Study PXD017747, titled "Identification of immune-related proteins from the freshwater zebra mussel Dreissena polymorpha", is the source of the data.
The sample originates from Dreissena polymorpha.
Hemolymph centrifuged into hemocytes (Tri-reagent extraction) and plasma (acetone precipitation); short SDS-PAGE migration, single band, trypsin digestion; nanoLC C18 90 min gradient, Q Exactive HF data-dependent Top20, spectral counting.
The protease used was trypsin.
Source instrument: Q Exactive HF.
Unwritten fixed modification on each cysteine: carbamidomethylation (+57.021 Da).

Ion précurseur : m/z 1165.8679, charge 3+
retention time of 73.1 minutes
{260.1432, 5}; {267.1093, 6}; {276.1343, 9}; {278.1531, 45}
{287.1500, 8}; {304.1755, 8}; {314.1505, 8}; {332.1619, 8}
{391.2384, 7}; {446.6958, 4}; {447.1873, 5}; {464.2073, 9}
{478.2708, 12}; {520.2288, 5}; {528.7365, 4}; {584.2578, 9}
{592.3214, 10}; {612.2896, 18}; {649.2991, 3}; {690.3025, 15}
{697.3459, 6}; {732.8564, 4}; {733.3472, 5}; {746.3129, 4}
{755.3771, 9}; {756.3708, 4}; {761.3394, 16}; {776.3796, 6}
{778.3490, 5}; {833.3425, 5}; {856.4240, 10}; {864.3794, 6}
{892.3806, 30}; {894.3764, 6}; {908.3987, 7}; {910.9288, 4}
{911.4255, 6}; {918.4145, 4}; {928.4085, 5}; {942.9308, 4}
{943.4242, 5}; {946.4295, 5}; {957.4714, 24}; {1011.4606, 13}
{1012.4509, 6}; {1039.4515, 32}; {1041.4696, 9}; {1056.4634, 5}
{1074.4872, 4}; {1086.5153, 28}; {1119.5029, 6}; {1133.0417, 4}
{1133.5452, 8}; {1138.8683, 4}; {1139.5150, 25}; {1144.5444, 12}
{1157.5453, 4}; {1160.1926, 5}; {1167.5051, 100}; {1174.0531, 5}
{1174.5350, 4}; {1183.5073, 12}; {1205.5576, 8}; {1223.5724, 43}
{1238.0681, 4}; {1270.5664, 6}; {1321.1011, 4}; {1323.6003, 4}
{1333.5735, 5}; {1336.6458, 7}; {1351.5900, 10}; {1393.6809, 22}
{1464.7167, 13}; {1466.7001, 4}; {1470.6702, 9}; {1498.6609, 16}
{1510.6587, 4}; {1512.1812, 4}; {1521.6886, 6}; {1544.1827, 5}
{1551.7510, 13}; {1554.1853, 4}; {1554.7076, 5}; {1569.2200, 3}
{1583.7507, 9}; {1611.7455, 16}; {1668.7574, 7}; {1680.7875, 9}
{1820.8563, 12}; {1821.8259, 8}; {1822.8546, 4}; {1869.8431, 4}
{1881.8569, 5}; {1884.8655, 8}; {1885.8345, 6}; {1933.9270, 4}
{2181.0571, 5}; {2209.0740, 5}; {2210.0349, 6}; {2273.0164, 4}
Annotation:
| m/z | ion |
|---|---|
| 278.1531 | y2 |
| 391.2384 | y3 |
| 478.2708 | y4 |
| 755.3771 | y6 |
| 856.4240 | y7 |
| 957.4714 | y8 |
| 1086.5153 | y9 |
| 1223.5724 | y10 |
| 612.2896 | y10 2+ |
| 1336.6458 | y11 |
| 1393.6809 | y12 |
| 697.3459 | y12 2+ |
| 1464.7167 | y13 |
| 732.8564 | y13 2+ |
| 1551.7510 | y14 |
| 776.3796 | y14 2+ |
| 1680.7875 | y15 |
| 1884.8655 | y17 |
| 942.9308 | y17 2+ |
| 304.1755 | b2 |
| 464.2073 | b3 |
| 690.3025 | b5 |
| 761.3394 | b6 |
| 892.3806 | b7 |
| 446.6958 | b7 2+ |
| 1039.4515 | b8 |
| 520.2288 | b8 2+ |
| 1167.5051 | b9 |
| 584.2578 | b9 2+ |
| 1351.5900 | b11 |
| 1498.6609 | b12 |
| 1611.7455 | b13 |
| 1668.7574 | b14 |
| 908.3987 | b15 2+ |
| 2273.0164 | b20 |
| 1205.5576 | b21 2+ |
| 260.1432 | y2-H2O |
| 1820.8563 | y17-CH4SO |
| 910.9288 | y17-CH4SO 2+ |
| 1933.9270 | y18-CH4SO |
| 287.1500 | b2-NH3 |
| 447.1873 | b3-NH3 |
| 1333.5735 | b11-H2O |
| 1544.1827 | b27-H2O 2+ |
| 733.3472 | a6 |
| 1011.4606 | a8 |
| 1139.5150 | a9 |
| 1323.6003 | a11 |
| 1470.6702 | a12 |
| 1583.7507 | a13 |
| 1160.1926 | parent-NH3 3+ |
| 267.1093 | internal-HE |
| 276.1343 | internal-FQ |
| 314.1505 | internal-PSF-H2O |
| 332.1619 | internal-PSF |
| 649.2991 | internal-PSFLGM[Oxidation] |
| 911.4255 | y17-CH4SO 2+ isotope |
| 943.4242 | y17 2+ isotope |
Match: FRCPEAMFQPSFLGM[Oxidation]ESAGIHETTYNSIMK (0.99)
Calculated mass: 3494.5767 Da; Precursor mass error: +1.5 ppm; Explained intensity: 77%; Backbone bonds with an ion: 24 of 29; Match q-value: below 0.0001; Stretches of unproven order: F1-R2, P4-E5, P10-S11, Y25-N26, M29-K30